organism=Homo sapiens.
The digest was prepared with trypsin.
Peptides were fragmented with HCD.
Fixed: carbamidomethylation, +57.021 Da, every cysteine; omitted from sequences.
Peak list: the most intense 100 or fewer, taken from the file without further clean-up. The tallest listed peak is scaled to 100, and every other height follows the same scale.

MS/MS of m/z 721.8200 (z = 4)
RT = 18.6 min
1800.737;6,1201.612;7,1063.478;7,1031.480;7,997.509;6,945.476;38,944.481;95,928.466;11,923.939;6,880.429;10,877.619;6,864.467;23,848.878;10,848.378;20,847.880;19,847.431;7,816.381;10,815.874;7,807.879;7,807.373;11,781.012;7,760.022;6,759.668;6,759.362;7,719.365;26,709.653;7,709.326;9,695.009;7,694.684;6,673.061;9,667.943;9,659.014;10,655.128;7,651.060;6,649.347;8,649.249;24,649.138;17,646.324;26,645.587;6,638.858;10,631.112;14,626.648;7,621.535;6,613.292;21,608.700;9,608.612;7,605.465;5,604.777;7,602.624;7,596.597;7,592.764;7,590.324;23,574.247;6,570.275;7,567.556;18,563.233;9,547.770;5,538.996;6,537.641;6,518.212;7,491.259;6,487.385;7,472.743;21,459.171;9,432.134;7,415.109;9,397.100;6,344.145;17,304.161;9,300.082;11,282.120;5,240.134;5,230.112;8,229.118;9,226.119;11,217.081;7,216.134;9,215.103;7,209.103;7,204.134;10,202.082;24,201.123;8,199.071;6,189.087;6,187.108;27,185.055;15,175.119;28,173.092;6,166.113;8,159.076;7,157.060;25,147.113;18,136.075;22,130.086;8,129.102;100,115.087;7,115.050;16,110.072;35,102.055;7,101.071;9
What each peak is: 101.071 [imm Q], 102.055 [imm E], 175.119 [y1], 185.055 [b2-NH3], 202.082 [b2], 300.082 [b3-NH3], 344.145 [internal-DDL], 415.109 [b4-NH3], 432.134 [b4], 459.171 [internal-DDLD], 472.743 [y8^2], 491.259 [y4], 590.324 [y5], 709.326 [y18^3], 719.365 [y6], 815.874 [y14-CH4SO^2], 816.381 [y14-CH4SO^2 iso1], 847.431 [y7], 847.880 [y14^2], 848.378 [y14^2 iso1], 848.878 [y14^2 iso2], 944.481 [y8], 945.476 [y8 iso1], 1031.480 [y18-CH4SO^2], 1063.478 [y18^2], 1201.612 [y10]
Peptide: SNDDLDVSESKGCM(ox)EEKPQEVQTSR
Chance of being right: 90%
Molecular formula: C113H186N34O50S2
Error: +0.4 ppm
Intensity explained: 35%
Residues whose order the peaks leave open: S1-N2, L5-V7, S8-K11, G12-E15, E16-K17, Q22-S24